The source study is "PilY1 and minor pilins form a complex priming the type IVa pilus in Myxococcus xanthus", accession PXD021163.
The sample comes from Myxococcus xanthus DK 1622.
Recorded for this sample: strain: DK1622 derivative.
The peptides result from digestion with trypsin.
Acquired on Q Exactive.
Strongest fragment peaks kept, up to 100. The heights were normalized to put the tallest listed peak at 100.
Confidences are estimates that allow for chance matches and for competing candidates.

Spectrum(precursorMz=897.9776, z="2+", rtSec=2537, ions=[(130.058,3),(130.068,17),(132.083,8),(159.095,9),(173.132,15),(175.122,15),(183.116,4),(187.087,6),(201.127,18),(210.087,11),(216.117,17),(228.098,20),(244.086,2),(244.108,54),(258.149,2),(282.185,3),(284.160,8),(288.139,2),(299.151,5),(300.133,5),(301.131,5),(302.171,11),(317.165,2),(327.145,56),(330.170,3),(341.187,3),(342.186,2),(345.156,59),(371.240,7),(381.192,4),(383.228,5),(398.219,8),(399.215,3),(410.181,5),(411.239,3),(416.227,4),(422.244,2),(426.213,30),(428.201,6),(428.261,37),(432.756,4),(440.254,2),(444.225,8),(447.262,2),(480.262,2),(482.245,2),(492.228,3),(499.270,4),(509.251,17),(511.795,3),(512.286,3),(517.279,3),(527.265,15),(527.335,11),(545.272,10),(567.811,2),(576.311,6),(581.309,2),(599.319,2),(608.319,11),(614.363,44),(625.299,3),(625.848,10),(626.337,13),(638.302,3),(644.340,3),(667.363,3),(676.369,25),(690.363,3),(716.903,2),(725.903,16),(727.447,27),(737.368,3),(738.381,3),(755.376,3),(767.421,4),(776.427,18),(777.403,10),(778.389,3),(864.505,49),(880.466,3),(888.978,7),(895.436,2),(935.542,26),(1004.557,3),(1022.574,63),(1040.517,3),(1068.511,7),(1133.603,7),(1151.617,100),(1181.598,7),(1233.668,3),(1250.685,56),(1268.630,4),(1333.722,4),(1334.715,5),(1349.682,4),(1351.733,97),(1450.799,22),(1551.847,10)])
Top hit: GWTVTVESAHLSVGPVR [99%]
Modifications: none | Chemical formula: C80H127N23O24 | Intensity explained: 77% | Bonds covered: 14 of 16 | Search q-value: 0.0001 | Neutral mass: 1793.941 Da | Stretches of unproven order: G1-W2, P15-V16
Labelled peaks: 175.122 y1, 244.108 b2, 284.160 TVT-H2O internal, 302.171 TVT internal, 327.145 b3-H2O, 345.156 b3, 371.240 y3, 411.239 y4-NH3, 416.227 a4, 426.213 b4-H2O, 428.261 y4, 432.756 y8++, 444.225 b4, 511.795 y10++, 517.279 a5, 527.265 b5-H2O, 527.335 y5, 545.272 b5, 576.311 y11++, 614.363 y6, 625.848 y12++, 644.340 b6, 667.363 y13-H2O++, 676.369 y13++, 716.903 y14-H2O++, 725.903 y14++, 727.447 y7, 755.376 b7-H2O, 767.421 y15-H2O++, 776.427 y15++, 864.505 y8, 888.978 parent-H2O++, 935.542 y9, 1004.557 y10-H2O, 1022.574 y10, 1040.517 a10, 1068.511 b10, 1133.603 y11-H2O, 1151.617 y11, 1181.598 b11, 1233.668 y12-NH3, 1250.685 y12, 1268.630 b12, 1333.722 y13-H2O, 1334.715 y13-NH3, 1349.682 b13-H2O, 1351.733 y13, 1450.799 y14, 1551.847 y15